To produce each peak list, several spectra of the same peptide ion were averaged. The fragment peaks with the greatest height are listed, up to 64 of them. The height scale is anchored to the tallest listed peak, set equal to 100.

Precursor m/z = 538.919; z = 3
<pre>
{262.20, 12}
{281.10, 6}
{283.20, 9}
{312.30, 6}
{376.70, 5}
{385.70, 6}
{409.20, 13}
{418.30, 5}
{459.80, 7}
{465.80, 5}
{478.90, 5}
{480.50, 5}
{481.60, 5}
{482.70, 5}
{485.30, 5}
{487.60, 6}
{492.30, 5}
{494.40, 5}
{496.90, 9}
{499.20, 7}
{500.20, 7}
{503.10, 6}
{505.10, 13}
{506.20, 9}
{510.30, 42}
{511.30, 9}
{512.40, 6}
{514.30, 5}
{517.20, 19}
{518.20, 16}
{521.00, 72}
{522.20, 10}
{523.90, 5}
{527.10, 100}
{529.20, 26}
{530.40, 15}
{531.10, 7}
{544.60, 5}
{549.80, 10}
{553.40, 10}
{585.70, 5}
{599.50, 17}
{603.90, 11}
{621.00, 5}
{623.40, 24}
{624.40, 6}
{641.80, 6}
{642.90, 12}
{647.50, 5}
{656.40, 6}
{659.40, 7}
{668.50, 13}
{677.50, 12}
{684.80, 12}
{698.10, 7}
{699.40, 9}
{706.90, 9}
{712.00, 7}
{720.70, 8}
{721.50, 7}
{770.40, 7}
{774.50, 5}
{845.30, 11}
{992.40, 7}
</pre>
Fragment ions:
y2	262.20
y3	409.20
y4	510.30
y5	623.40
y6	770.40
y6 2+	385.70
y8 2+	485.30
y9 2+	549.80
y10 2+	599.50
y11 2+	656.40
y12 2+	706.90
b4	418.30
b5	517.20
b7	774.50
b8	845.30
b9	992.40
b9 2+	496.90
b10 2+	553.40
b11 2+	603.90
b12 2+	677.50
y4-H2O	492.30
b5-H2O	499.20
b5-NH3	500.20
b12-H2O 2+	668.50
y4 isotope	511.30
y5 isotope	624.40
Peptide call: DSTNVEQAFLTM(+15.99)SR
Match confidence: confident
Molecular formula: C66H107N19O26S; Theoretical neutral mass: 1613.7355 Da; Matched intensity: 39%; Protein: GTP-binding protein ypt1 (ypt1, P11620); Position in protein: 154-167; Taxon: Schizosaccharomyces pombe; Residues the ladder does not order: D1-S2, S13-R14

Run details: The biological material was derived from Schizosaccharomyces pombe. Fragmentation: CID. MS2 resolution: low (0.5 m/z tolerance).